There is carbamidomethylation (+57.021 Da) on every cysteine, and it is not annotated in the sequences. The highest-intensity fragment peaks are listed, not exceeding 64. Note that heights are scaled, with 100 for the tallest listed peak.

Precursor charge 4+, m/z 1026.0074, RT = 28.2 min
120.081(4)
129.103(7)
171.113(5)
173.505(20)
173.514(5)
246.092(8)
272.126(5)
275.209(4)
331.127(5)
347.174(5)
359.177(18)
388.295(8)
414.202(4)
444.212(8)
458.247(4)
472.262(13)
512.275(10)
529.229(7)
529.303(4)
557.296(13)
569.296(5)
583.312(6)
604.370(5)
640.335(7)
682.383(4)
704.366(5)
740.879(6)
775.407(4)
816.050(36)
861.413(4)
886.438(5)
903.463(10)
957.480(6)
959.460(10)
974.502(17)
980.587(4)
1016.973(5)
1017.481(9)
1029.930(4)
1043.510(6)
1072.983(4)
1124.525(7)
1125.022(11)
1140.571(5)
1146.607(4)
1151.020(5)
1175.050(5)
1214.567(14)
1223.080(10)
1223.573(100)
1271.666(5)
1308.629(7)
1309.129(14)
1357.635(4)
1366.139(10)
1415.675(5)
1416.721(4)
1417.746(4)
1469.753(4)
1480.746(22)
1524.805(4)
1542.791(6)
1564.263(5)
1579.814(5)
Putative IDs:
1. LSENIFAQAPSIVDGLPTSQN[Deamidated]GFEDHWNAEEVTDLKK, confident, 98%
PTMs: deamidation on N21 | Chemical formula: C181H274N46O63 | Explained intensity: 73% | Bonds covered: 20 of 36 | From protein: Adenosylmethionine-8-amino-7-oxononanoate aminotransferase (BIO3, P50277) | Location: 185-221 | Observed mass: 4100.000 Da | Order not shown by the fragments: L1-N4, P10-I12, S19-Q20, G22-D25, H26-W27, N28-V32, T33-D34
Peak labels: 275.209 (y2) | 388.295 (y3) | 604.370 (y5) | 1146.607 (y10) | 1469.753 (y12) | 959.460 (y16²⁺) | 1016.973 (y17²⁺) | 1124.525 (y19²⁺) | 1175.050 (y20²⁺) | 1223.573 (y21²⁺) | 816.050 (y21³⁺) | 1308.629 (y23²⁺) | 1366.139 (y24²⁺) | 1415.675 (y25²⁺) | 1564.263 (y28²⁺) | 444.212 (b4) | 557.296 (b5) | 704.366 (b6) | 775.407 (b7) | 903.463 (b8) | 974.502 (b9) | 1271.666 (b12) | 1542.791 (b15) | 129.103 (y1-H2O) | 472.262 (y8-H2O²⁺) | 1214.567 (y21-H2O²⁺) | 1357.635 (y24-NH3²⁺) | 886.438 (b8-NH3) | 957.480 (b9-NH3) | 1140.571 (b11-H2O) | 529.303 (a5) | 171.113 (int GL) | 272.126 (int VDG) | 331.127 (int SEN) | 347.174 (int FAQ) | 414.202 (int PTSQ) | 512.275 (int PSIVD) | 529.229 (int PTSQN[Deamidated]) | 569.296 (int PSIVDG) | 120.081 (immonium F) | 1017.481 (y17²⁺ M+1) | 1125.022 (y19²⁺ M+1) | 1309.129 (y23²⁺ M+1)

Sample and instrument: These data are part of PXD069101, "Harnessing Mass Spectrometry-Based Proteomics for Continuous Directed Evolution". Organism of origin: Saccharomyces cerevisiae. Yeast OrthoRep populations carrying the Arabidopsis methionine synthases AtMS1 or AtMS2 were continuously evolved under rising selenomethionine in methionine-free medium. Label-free untargeted proteomics compared evolved with unevolved (starter) populations of each enzyme to assess target enzyme abundance and host methionine metabolic adaptation. Sample conditions: method: nano C18 LC, Orbitrap Fusion DDA, label-free. Proteins were cut into peptides with trypsin. Ion dissociation was performed by HCD.